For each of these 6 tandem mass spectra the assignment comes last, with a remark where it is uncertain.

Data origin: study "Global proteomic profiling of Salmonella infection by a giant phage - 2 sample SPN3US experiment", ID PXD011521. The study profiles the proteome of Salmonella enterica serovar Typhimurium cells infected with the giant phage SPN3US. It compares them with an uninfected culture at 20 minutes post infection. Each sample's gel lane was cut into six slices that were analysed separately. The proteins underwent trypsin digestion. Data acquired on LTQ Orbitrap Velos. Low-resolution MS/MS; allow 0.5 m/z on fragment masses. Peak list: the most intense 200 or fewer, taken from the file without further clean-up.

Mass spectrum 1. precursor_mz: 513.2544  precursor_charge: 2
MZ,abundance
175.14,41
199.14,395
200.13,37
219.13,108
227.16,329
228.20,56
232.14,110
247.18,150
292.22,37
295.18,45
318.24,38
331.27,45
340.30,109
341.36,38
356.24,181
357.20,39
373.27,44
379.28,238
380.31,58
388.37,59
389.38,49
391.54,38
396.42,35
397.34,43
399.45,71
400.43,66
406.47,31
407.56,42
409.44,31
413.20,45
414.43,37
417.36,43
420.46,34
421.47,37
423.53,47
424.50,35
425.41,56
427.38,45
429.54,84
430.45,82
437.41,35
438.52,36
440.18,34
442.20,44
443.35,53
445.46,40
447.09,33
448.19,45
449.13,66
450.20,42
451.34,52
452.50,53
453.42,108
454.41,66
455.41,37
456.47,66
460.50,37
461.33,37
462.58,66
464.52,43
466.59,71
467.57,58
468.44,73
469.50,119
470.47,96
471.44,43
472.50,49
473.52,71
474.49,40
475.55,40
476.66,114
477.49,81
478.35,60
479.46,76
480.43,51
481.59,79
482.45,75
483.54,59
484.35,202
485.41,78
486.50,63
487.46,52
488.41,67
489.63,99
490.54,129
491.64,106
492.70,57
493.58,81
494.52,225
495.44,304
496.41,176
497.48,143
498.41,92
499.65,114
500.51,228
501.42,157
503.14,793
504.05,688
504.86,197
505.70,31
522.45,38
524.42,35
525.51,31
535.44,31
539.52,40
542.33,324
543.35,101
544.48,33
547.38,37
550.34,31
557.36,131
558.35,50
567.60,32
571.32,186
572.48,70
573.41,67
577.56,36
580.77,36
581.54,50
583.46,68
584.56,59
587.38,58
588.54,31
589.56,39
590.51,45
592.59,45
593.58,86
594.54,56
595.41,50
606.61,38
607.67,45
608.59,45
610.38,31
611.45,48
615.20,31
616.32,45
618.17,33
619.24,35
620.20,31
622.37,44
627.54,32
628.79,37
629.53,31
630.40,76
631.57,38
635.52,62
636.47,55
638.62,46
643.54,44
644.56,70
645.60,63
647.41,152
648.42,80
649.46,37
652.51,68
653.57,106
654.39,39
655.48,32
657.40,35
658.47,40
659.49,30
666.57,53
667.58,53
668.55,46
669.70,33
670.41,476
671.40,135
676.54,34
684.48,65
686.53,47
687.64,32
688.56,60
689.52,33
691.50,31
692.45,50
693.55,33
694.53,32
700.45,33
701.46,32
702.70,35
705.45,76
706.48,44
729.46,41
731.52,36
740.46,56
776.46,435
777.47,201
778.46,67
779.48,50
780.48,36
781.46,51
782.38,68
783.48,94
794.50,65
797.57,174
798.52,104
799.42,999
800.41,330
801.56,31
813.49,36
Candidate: [Delta:H(2)C(2)]-SLEQYFGR (leaning)
Assignments: 175.14 -> y1, 232.14 -> y2, 379.28 -> y3, 542.33 -> y4, 670.41 -> y5, 799.42 -> y6, 227.16 -> b2, 356.24 -> b3, 484.35 -> b4, 647.41 -> b5, 776.46 -> b6-H2O, 199.14 -> a2, 357.20 -> b3 iso1, 380.31 -> y3 iso1, 485.41 -> b4 iso1, 543.35 -> y4 iso1, 648.42 -> b5 iso1, 671.40 -> y5 iso1, 777.47 -> b6-H2O iso1, 800.41 -> y6 iso1

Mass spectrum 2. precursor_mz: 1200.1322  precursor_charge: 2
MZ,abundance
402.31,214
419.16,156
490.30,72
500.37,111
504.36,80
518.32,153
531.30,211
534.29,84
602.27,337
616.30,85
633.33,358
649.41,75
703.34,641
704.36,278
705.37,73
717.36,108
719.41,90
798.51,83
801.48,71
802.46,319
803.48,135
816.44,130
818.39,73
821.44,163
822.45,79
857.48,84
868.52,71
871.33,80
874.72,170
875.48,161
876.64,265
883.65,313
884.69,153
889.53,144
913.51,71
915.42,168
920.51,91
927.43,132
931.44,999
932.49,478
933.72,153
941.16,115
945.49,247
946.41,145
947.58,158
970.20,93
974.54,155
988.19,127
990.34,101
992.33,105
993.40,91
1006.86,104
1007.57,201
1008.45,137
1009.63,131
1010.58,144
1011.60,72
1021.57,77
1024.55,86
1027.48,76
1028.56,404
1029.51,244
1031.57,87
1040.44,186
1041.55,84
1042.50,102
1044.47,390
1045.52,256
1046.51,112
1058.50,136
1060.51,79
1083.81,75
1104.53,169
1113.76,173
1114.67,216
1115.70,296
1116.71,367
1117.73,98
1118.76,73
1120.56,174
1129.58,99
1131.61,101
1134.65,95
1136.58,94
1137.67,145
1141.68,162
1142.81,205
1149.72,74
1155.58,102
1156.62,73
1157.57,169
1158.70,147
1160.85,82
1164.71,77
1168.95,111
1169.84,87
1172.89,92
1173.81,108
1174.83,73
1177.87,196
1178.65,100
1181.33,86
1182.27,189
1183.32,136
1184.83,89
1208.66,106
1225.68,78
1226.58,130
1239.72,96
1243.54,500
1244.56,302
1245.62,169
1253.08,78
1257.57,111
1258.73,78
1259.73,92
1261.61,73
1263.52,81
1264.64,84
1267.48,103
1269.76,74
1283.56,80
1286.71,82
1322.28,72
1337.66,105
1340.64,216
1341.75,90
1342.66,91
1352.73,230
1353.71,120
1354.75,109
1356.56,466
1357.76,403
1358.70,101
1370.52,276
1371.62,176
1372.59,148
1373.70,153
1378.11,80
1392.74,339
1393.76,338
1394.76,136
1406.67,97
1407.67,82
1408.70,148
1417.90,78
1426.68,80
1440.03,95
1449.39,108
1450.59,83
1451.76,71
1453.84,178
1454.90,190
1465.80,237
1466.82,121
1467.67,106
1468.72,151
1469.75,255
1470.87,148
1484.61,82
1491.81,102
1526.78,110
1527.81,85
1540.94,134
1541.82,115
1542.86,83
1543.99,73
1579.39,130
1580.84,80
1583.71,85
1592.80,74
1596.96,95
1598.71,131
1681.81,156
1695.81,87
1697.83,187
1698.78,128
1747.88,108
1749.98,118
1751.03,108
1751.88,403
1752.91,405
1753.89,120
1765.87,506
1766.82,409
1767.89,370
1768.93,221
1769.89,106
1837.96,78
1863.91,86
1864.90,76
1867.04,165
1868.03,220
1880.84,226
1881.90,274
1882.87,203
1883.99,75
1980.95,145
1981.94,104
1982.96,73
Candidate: YVRVNAPAGATSGKYYPVVVMR isolated at M+1 (leaning)
Assignments: 504.36 -> y4, 1598.71 -> y15, 1695.81 -> y16, 1880.84 -> y18, 419.16 -> b3, 518.32 -> b4, 703.34 -> b6, 871.33 -> b8, 1136.58 -> y9-H2O, 1226.58 -> b13-H2O, 1681.81 -> b16-NH3, 490.30 -> a4, 704.36 -> b6 iso1, 1881.90 -> y18 iso1

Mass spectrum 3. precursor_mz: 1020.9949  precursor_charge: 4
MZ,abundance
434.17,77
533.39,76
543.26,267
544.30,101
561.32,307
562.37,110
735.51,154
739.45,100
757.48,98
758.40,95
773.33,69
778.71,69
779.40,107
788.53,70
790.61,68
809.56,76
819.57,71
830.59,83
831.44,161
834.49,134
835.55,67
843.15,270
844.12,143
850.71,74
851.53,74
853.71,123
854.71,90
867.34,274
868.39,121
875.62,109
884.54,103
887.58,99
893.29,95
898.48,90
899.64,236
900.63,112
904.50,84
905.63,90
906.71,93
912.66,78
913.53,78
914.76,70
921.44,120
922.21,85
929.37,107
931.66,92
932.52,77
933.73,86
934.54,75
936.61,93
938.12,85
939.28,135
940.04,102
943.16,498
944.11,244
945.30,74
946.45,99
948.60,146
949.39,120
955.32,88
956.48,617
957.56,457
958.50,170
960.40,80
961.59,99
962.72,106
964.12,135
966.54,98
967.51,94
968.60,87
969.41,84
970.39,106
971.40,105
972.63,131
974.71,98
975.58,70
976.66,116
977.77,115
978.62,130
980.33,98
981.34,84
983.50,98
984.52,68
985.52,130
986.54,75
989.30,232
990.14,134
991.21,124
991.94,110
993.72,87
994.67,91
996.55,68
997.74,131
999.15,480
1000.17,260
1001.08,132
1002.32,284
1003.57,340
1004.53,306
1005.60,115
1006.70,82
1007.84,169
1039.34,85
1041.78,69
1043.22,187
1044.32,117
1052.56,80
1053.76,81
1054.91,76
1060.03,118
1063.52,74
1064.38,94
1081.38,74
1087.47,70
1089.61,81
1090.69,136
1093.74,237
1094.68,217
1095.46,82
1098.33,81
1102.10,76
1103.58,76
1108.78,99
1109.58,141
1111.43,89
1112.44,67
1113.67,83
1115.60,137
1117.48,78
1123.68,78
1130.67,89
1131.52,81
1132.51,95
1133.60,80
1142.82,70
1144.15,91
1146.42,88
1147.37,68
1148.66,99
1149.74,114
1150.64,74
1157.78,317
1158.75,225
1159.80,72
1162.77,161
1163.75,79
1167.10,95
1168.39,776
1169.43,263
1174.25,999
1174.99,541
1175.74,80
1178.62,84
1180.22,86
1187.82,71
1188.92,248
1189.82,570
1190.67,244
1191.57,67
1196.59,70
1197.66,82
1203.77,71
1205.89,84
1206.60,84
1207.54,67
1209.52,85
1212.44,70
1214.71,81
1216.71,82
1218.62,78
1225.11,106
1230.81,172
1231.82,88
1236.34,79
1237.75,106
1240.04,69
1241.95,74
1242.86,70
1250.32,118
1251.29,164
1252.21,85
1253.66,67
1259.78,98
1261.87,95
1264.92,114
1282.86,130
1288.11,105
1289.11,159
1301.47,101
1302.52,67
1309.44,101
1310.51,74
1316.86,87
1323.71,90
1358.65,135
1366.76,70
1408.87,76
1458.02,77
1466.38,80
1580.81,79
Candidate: AFATGLPVFM[Oxidation]VNTNTWQTSLSLQSFNLEVPVDDHER isolated at M+1 (doubtful); or AFATGLPVFM[Oxidation]VNTN[Deamidated]TWQTSLSLQSFNLEVPVDDHER (doubtful); or AFATGLPVFM[Oxidation]VNTNTWQ[Deamidated]TSLSLQSFNLEVPVDDHER (doubtful); or AFATGLPVFM[Oxidation]VNTNTWQTSLSLQSFN[Deamidated]LEVPVDDHER (doubtful)
Assignments, assuming the first: 867.34 -> y7, 966.54 -> y8, 943.16 -> y16++, 1043.22 -> y18++, 1093.74 -> y19++, 1157.78 -> y20++, 1408.87 -> y24++, 1174.25 -> y30+++, 561.32 -> b6, 757.48 -> b8, 904.50 -> b9, 1580.81 -> b15, 1189.82 -> b22-H2O++, 562.37 -> b6 iso1, 868.39 -> y7 iso1

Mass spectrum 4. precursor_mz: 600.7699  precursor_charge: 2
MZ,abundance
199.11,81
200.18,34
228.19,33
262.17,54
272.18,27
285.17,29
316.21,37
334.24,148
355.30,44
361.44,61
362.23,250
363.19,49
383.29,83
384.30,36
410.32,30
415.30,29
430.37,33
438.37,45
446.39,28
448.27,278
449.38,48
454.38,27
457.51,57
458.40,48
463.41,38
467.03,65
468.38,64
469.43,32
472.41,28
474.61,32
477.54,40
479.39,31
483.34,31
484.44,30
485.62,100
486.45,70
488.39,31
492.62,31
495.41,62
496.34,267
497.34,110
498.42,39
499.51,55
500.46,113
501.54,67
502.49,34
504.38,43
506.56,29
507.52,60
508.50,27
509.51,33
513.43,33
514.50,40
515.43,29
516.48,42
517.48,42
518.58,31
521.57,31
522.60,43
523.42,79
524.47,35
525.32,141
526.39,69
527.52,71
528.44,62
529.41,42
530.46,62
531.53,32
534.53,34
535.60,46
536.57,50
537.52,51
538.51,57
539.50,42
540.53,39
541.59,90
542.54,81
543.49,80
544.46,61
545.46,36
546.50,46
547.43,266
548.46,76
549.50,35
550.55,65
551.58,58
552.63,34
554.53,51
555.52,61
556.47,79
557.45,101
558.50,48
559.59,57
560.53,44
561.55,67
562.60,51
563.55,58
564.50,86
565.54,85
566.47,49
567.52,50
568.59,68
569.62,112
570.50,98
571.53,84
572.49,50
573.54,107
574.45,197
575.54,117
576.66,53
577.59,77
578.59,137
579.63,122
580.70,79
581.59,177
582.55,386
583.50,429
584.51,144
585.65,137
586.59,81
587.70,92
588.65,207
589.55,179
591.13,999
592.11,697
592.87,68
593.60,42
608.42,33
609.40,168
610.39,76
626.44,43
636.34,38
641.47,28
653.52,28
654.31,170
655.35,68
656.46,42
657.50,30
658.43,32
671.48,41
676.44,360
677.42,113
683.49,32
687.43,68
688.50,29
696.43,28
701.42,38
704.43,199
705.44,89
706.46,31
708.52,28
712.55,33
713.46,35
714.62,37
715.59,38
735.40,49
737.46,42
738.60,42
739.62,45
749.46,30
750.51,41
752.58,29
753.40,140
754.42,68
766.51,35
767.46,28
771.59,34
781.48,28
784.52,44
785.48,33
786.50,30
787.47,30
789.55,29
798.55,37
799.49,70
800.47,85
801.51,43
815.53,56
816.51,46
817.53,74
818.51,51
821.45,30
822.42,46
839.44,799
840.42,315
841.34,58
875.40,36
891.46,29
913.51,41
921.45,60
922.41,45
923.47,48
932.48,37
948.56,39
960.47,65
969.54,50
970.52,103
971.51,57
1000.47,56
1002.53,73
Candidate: [Delta:H(2)C(2)]-DGYYEVSVDK (leaning)
Assignments: 448.27 -> y4, 547.43 -> y5, 676.44 -> y6, 839.44 -> y7, 1002.53 -> y8, 199.11 -> b2, 362.23 -> b3, 525.32 -> b4, 654.31 -> b5, 753.40 -> b6, 636.34 -> b5-H2O, 735.40 -> b6-H2O, 921.45 -> b8-H2O, 334.24 -> a3, 363.19 -> b3 iso1, 449.38 -> y4 iso1, 548.46 -> y5 iso1, 655.35 -> b5 iso1, 677.42 -> y6 iso1, 754.42 -> b6 iso1, 922.41 -> b8-H2O iso1

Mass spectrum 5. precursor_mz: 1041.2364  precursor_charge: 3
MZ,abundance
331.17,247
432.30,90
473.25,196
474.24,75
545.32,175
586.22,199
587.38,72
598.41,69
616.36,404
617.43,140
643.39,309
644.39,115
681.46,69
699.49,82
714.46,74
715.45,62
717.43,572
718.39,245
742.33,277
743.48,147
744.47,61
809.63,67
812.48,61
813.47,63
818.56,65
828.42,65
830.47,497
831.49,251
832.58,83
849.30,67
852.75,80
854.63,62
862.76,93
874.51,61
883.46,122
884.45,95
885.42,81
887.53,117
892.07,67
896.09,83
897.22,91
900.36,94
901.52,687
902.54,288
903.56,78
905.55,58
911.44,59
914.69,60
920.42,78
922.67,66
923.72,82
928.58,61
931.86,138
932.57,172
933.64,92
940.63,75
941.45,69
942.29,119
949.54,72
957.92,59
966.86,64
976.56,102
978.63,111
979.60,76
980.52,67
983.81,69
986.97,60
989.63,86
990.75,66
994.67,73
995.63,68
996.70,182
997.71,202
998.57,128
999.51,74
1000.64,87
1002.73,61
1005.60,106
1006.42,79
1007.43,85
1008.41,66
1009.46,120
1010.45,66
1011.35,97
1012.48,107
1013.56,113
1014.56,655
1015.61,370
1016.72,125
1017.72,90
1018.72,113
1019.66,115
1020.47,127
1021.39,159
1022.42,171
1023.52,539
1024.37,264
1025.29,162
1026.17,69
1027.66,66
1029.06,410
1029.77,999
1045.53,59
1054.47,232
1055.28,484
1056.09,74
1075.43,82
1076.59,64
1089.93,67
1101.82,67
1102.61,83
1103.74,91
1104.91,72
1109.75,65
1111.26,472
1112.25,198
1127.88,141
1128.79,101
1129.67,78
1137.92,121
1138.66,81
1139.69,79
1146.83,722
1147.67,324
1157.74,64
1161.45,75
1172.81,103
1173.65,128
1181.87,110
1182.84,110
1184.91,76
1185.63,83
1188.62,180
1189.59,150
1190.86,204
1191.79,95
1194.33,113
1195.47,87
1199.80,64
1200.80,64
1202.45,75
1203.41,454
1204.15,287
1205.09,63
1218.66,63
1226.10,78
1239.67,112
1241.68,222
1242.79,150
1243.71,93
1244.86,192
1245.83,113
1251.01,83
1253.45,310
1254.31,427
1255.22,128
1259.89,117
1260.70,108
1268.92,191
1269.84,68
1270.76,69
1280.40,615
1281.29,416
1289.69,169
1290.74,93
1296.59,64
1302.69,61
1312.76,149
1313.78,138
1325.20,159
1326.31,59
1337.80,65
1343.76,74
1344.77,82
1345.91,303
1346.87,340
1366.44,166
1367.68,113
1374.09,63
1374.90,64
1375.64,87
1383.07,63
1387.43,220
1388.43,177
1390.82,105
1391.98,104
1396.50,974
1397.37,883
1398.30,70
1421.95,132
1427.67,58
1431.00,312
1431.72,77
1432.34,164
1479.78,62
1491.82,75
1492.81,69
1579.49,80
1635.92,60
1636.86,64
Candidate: [Delta:H(2)C(2)]-LGEFIGVPHVLTTTSGSSANLLALTALTSPK (leaning)
Assignments: 331.17 -> y3, 432.30 -> y4, 545.32 -> y5, 616.36 -> y6, 717.43 -> y7, 830.47 -> y8, 901.52 -> y9, 1014.56 -> y10, 1241.68 -> y12, 1312.76 -> y13, 1190.86 -> y24++, 1268.92 -> y26++, 1325.20 -> y27++, 473.25 -> b4, 586.22 -> b5, 643.39 -> b6, 742.33 -> b7, 976.56 -> b9, 1188.62 -> b11, 1289.69 -> b12, 1390.82 -> b13, 1635.92 -> b16, 818.56 -> b16++, 905.55 -> b18++, 1054.47 -> b21++, 1111.26 -> b22++, 1146.83 -> b23++, 1203.41 -> b24++, 1253.45 -> b25++, 1345.91 -> b27++, 1396.50 -> b28++, 812.48 -> y8-H2O, 813.47 -> y8-NH3, 1194.33 -> b24-H2O++, 1280.40 -> b26-H2O++, 1387.43 -> b28-H2O++, 1431.00 -> b29-H2O++, 474.24 -> b4 iso1, 587.38 -> b5 iso1, 617.43 -> y6 iso1, 644.39 -> b6 iso1, 718.39 -> y7 iso1, 743.48 -> b7 iso1, 831.49 -> y8 iso1, 902.54 -> y9 iso1, 1015.61 -> y10 iso1, 1189.59 -> b11 iso1, 1242.79 -> y12 iso1, 1290.74 -> b12 iso1, 1313.78 -> y13 iso1, 1391.98 -> b13 iso1, 1636.86 -> b16 iso1

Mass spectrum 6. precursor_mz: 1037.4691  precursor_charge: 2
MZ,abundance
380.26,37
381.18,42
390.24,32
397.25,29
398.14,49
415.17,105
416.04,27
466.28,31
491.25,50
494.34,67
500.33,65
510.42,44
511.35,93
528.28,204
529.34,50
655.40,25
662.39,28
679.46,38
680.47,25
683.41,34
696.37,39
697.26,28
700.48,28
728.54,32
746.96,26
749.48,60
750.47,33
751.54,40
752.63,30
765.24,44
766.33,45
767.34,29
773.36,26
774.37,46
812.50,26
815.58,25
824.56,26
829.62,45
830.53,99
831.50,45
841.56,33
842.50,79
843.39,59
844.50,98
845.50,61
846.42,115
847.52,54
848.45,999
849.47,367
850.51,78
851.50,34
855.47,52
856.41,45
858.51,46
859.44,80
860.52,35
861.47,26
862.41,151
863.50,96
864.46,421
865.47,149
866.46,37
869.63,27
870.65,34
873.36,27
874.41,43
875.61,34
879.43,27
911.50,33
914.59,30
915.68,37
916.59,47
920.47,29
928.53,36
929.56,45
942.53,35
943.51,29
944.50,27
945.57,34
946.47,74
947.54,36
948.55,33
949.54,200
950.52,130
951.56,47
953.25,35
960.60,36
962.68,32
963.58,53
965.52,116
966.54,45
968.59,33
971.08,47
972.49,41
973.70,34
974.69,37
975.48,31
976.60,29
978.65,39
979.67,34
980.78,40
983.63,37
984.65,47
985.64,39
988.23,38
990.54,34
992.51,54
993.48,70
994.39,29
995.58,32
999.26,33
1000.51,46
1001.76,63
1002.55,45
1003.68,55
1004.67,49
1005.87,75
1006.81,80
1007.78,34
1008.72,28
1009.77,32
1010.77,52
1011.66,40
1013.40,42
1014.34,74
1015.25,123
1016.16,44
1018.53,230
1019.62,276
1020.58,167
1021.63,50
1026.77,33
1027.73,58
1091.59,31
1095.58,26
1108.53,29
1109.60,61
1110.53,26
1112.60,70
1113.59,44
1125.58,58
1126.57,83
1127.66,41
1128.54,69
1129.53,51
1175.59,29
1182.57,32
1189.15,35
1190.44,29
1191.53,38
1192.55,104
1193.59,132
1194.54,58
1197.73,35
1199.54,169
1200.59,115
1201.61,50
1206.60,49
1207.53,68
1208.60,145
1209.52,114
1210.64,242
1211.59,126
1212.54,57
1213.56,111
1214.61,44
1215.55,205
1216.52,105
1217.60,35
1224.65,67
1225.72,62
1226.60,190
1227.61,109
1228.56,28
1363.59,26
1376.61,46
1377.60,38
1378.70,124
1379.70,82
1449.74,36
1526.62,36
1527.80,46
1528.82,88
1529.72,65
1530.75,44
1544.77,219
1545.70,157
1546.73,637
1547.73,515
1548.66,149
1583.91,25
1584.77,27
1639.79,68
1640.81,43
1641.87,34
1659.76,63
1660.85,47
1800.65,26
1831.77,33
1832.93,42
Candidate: NQGDLPAYSYTPP[Oxidation]YTDGAK (tentative); or NQGDLPAYSYTP[Oxidation]PYTDGAK (doubtful)
The doubt is over which residue is modified.
Assignments, assuming the first: 390.24 -> y4, 491.25 -> y5, 864.46 -> y8, 965.52 -> y9, 1128.54 -> y10, 1215.55 -> y11, 1378.70 -> y12, 1449.74 -> y13, 1546.73 -> y14, 830.53 -> y15++, 415.17 -> b4, 528.28 -> b5, 696.37 -> b7, 859.44 -> b8, 946.47 -> b9, 1109.60 -> b10, 1210.64 -> b11, 846.42 -> y8-H2O, 1528.82 -> y14-H2O, 397.25 -> b4-H2O, 398.14 -> b4-NH3, 511.35 -> b5-NH3, 842.50 -> b8-NH3, 928.53 -> b9-H2O, 1091.59 -> b10-H2O, 1192.55 -> b11-H2O, 1193.59 -> b11-NH3, 500.33 -> a5, 416.04 -> b4 iso1, 529.34 -> b5 iso1, 847.52 -> y8-H2O iso1, 860.52 -> b8 iso1, 865.47 -> y8 iso1, 966.54 -> y9 iso1, 1129.53 -> y10 iso1, 1194.54 -> b11-NH3 iso1, 1211.59 -> b11 iso1, 1216.52 -> y11 iso1, 1379.70 -> y12 iso1, 1547.73 -> y14 iso1